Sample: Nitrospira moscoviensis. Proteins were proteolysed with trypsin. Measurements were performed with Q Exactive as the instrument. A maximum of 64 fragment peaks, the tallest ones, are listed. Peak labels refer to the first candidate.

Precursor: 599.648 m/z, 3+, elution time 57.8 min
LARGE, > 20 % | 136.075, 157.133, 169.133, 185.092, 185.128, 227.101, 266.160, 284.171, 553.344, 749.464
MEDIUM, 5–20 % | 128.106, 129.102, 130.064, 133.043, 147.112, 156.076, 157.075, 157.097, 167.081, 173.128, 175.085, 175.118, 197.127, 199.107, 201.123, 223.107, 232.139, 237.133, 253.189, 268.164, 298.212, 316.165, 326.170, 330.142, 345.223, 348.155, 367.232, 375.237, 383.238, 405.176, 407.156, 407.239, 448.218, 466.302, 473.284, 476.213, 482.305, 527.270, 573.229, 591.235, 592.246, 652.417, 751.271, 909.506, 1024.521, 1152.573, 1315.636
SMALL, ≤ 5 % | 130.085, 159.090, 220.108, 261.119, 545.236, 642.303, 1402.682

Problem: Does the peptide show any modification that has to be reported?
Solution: Yes, record carbamidomethylation on C10.

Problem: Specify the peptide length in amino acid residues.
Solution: The peptide is 17 residues long.

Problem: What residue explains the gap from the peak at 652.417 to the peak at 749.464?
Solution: For a gap of 97.047, the match is proline (P), with residue mass 97.053.

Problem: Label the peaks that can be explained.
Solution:
129.102,y1-H2O
130.085,y1-NH3
133.043,immonium C(cam)
136.075,immonium Y
147.112,y1
157.097,int. PS-CO
157.133,a2
167.081,int. PS-H2O
169.133,int. PV-CO
185.092,int. PS
185.128,b2
197.127,int. PV
237.133,int. VH
266.160,y2-H2O
268.164,int. PVA
284.171,y2
298.212,b3
330.142,int. PSY-H2O
348.155,int. PSY
367.232,int. PVAV
375.237,y7++
383.238,y3
405.176,int. PSYG
407.156,int. YGAD
407.239,int. AVVH
466.302,int. PVAVV
476.213,int. PSYGA
553.344,y5
591.235,int. PSYGAD
652.417,y6
749.464,y7
1024.521,y9
1152.573,y11
1315.636,b13
1402.682,y13

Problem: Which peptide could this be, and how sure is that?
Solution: ALLPSYGADC[Carbamidomethyl]PVAVVHK
Probability: 99%
Alternatives: none

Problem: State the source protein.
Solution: Precorrin-4 C(11)-methyltransferase (cobM, A0A0K2GAQ3), residues 175 to 191.